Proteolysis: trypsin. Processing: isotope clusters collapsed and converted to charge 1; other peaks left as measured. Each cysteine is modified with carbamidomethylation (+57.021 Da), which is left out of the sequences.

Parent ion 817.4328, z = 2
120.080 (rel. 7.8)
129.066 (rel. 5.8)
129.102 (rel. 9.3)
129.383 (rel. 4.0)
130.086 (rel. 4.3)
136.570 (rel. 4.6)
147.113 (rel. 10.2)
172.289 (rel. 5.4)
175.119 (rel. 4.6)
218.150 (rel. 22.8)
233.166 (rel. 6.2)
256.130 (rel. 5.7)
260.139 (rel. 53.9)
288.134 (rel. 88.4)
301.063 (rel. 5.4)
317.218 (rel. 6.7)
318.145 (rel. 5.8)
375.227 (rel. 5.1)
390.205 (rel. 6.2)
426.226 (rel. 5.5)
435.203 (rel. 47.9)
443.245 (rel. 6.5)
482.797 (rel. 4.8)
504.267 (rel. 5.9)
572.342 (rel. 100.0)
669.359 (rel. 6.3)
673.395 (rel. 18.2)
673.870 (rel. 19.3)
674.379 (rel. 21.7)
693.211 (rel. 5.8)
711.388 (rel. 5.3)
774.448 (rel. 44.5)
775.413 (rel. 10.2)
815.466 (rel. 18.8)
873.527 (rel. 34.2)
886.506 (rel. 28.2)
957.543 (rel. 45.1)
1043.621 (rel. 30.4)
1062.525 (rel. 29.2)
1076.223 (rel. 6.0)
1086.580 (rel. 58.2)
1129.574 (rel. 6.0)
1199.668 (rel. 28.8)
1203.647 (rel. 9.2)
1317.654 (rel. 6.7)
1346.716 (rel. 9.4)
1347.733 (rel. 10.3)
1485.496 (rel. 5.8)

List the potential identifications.
  TWFLEAAKDPSAVAK 0.99

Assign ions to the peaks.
{"120.080": "F immonium", "129.102": "y1-H2O", "130.086": "y1-NH3", "147.113": "y1", "218.150": "y2", "256.130": "PSA internal", "260.139": "a2", "288.134": "b2", "317.218": "y3", "390.205": "FLE internal", "435.203": "b3", "572.342": "y6", "669.359": "y7-H2O", "673.870": "y13^2+", "815.466": "y8", "886.506": "y9", "957.543": "y10", "1062.525": "b9", "1086.580": "y11", "1199.668": "y12", "1317.654": "b12", "1346.716": "y13"}

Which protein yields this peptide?
Glucose-6-phosphate isomerase (SFRICE_020782, A0A2H1W7Y5, Spodoptera frugiperda), residues 258 to 272; number of other genes with the same peptide: 3.